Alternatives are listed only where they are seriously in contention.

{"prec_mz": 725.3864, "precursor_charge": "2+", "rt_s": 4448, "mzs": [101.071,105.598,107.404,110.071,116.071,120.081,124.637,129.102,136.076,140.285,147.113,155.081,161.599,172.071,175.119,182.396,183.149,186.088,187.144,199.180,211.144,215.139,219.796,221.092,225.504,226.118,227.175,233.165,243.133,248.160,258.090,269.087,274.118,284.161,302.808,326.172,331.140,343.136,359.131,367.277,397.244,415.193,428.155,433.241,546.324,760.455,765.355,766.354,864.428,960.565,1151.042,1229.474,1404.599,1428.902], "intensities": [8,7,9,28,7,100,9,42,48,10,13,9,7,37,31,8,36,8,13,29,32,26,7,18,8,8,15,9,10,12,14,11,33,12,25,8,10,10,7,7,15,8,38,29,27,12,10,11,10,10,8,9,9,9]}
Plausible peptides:
1. NGNGFSITLLNATK, probability 99%
Monoisotopic mass: 1448.7623 Da
Bond coverage: 8 of 13
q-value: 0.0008
Protein: Dihydroxyacetone kinase 1 (DAK1, P54838)
Cleavage: one end was not made by the enzyme
Residues whose order the peaks leave open: N1-G2, N3-G4, S6-I7, T8-L9, N11-A12
Assignments: 120.081 -> F immonium; 129.102 -> y(1)-H2O; 147.113 -> y(1); 172.071 -> b(2); 248.160 -> y(2); 269.087 -> b(3)-NH3; 343.136 -> b(4); 433.241 -> y(4); 546.324 -> y(5); 760.455 -> y(7); 960.565 -> y(9)

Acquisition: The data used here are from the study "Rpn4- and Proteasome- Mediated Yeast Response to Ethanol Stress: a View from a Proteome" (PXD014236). The sample was sourced from Saccharomyces cerevisiae. Sample conditions: medium: YPD. Peptides were produced with trypsin as the protease. Which instrument? Q Exactive HF.